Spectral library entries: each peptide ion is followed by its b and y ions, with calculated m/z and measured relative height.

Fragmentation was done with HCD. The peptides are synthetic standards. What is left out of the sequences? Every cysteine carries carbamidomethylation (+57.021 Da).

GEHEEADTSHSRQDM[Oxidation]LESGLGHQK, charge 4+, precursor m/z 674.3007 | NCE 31
"147.113","23" "y1"
"275.171","24" "y2"
"324.130","28" "b3"
"453.173","29" "b4"
"469.252","33" "y4"
"527.217","35" "b14(3+)"
"576.229","84" "b15(3+)"
"580.281","30" "y15(3+)"
"582.215","23" "b5"
"613.924","18" "b16(3+)"
"639.357","19" "y6"
"642.974","19" "y17(3+)"
"656.938","45" "b17(3+)"
"726.389","100" "y7"
"742.650","23" "b20(3+)"
"768.279","18" "b7"
"790.322","22" "b14(2+)"
"801.389","32" "y14(2+)"
"855.432","37" "y8"
"863.840","32" "b15(2+)"
"869.918","36" "y15(2+)"

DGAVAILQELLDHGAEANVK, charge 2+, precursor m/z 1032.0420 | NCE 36
"147.113","12" "y1"
"173.056","27" "b2"
"244.093","100" "b3"
"246.181","10" "y2"
"343.161","50" "b4"
"360.224","9" "y3"
"414.198","90" "b5"
"431.261","12" "y4"
"527.282","21" "b6"
"560.304","8" "y5"
"631.341","5" "y6"
"640.366","5" "b7"
"688.362","26" "y7"
"688.364","26" "b13(2+)"
"712.362","2" "y13(2+)"
"768.904","2" "y14(2+)"
"825.421","52" "y8"
"897.468","2" "b9"
"940.448","18" "y9"
"1053.532","17" "y10"
"1166.616","16" "y11"
"1295.659","16" "y12"
"1423.718","8" "y13"
"1536.802","21" "y14"
"1649.886","5" "y15"

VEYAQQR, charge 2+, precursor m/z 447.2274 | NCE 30
"175.119","19" "y1"
"229.118","33" "b2"
"303.178","4" "y2"
"333.172","3" "y5(2+)"
"431.236","14" "y3"
"502.273","24" "y4"
"665.337","100" "y5"
"794.379","25" "y6"

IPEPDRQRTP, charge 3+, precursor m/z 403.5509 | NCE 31
"116.071","4" "y1"
"329.193","11" "y5(2+)"
"435.233","58" "y7(2+)"
"499.754","30" "y8(2+)"
"548.281","100" "y9(2+)"

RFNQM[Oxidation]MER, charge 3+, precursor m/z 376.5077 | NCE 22
"175.119","30" "y1"
"209.614","6" "b3(2+)"
"273.643","6" "b4(2+)"
"291.622","18" "y4(2+)"
"304.162","65" "y2"
"347.160","8" "b5(2+)"
"418.220","80" "b3"
"435.202","51" "y3"
"546.278","100" "b4"
"582.237","70" "y4"

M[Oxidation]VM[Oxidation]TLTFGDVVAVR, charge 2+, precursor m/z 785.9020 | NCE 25
"175.119","10" "y1"
"247.111","21" "b2"
"274.187","7" "y2"
"345.224","15" "y3"
"394.146","21" "b3"
"444.293","7" "y4"
"495.194","12" "b4"
"543.361","8" "y5"
"608.278","16" "b5"
"658.388","5" "y6"
"662.850","11" "y12(2+)"
"709.326","11" "b6"
"715.410","41" "y7"
"856.394","4" "b7"
"862.478","43" "y8"
"913.416","1" "b8"
"963.526","100" "y9"
"1028.443","1" "b9"
"1076.610","20" "y10"
"1127.511","1" "b10"
"1177.658","29" "y11"
"1226.580","3" "b11"
"1297.617","1" "b12"
"1324.693","23" "y12"

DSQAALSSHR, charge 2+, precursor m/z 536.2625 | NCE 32
"175.119","21" "y1"
"331.125","25" "b3"
"399.210","17" "y3"
"402.162","17" "b4"
"478.749","7" "y9(2+)"
"486.242","55" "y4"
"599.326","66" "y5"
"670.363","75" "y6"
"741.400","100" "y7"
"869.459","6" "y8"

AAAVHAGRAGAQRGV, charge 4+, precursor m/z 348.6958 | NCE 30
"143.081","14" "b2"
"360.532","89" "y11(3+)"
"393.555","10" "y12(3+)"
"417.234","8" "y13(3+)"
"436.246","19" "y9(2+)"
"440.913","8" "y14(3+)"
"459.267","3" "y4"
"471.765","85" "y10(2+)"
"531.284","4" "b12(2+)"
"540.294","100" "y11(2+)"
"587.326","5" "y6"
"589.829","27" "y12(2+)"
"658.363","4" "y7"